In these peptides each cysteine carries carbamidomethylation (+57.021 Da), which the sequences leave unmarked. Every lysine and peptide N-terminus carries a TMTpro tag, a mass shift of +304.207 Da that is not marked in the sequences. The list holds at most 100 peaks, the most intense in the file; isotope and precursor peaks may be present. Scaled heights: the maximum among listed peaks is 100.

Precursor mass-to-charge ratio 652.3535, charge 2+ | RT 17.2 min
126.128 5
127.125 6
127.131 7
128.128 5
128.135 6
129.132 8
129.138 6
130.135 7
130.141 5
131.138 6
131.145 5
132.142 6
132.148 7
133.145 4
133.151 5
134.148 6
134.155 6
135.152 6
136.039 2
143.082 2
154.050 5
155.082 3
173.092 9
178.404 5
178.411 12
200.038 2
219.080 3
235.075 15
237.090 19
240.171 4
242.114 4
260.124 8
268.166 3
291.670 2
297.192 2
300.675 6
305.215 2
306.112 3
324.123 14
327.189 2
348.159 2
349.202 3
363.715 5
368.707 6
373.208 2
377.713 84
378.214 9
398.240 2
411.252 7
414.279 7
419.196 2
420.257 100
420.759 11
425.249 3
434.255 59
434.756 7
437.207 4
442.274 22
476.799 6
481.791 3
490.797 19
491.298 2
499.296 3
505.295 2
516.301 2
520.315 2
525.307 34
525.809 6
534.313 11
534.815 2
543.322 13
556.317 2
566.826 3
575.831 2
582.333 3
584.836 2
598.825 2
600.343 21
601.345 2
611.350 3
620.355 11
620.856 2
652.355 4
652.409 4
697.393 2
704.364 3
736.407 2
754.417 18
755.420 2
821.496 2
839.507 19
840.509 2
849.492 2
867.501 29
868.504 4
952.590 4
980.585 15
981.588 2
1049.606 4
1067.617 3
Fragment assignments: 237.090 y2, 324.123 y3, 437.207 y4, 704.364 y7, 442.274 b1, 543.322 b2, 600.343 b3, 697.393 b4, 754.417 b5, 377.713 b5++, 867.501 b6, 434.255 b6++, 980.585 b7, 490.797 b7++, 1067.617 b8, 534.313 b8++, 173.092 y2-CH4SO, 219.080 y2-H2O, 260.124 y3-CH4SO, 306.112 y3-H2O, 373.208 y4-CH4SO, 419.196 y4-H2O, 525.307 b2-H2O, 582.333 b3-H2O, 736.407 b5-H2O, 368.707 b5-H2O++, 849.492 b6-H2O, 425.249 b6-H2O++, 481.791 b7-H2O++, 1049.606 b8-H2O, 598.825 b9-H2O++, 414.279 a1, 839.507 a6, 952.590 a7, 620.355 precursor-CH4SO++, 652.355 precursor++, 155.082 int GP, 235.075 int SM(+15.99), 268.166 int PGI, 348.159 int LSM(+15.99), 305.215 whole tag, 126.128 tag reporter, 127.125 tag reporter, 127.131 tag reporter, 128.128 tag reporter, 128.135 tag reporter, 129.132 tag reporter, 129.138 tag reporter, 130.135 tag reporter, 130.141 tag reporter, 131.138 tag reporter, 131.145 tag reporter, 132.142 tag reporter, 132.148 tag reporter, 133.145 tag reporter, 133.151 tag reporter, 134.148 tag reporter, 134.155 tag reporter, 135.152 tag reporter, 378.214 b5++ isotope, 434.756 b6++ isotope, 491.298 b7++ isotope, 534.815 b8++ isotope, 601.345 b3 isotope, 620.856 precursor-CH4SO++ isotope, 755.420 b5 isotope, 840.509 a6 isotope, 868.504 b6 isotope, 981.588 b7 isotope
Putative peptide: HTGPGILSM(+15.99)A
Confidence in the match: 70%
Next best: HTGPGLLSM(+15.99)A, probability 25%
These differ only by I and L, which have the same mass.
Neutral mass: 1302.692 Da

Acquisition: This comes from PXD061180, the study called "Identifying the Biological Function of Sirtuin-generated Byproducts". The biological source of the sample is Homo sapiens. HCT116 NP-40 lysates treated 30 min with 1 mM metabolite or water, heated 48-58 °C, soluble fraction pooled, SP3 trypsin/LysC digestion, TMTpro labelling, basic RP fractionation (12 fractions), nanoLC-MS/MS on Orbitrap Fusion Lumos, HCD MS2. Recorded for this sample: strain: HCT116; material: cell lysate; extract: soluble fraction after 48-58 °C heat gradient; multiplexed treatments: water control, O-acetyl-ADP-ribose, ADP-ribose, nicotinamide, NAD, AMP (1 mM each). Cleavage enzyme: trypsin. Mass spectrometer Orbitrap Fusion Lumos, fragmentation HCD.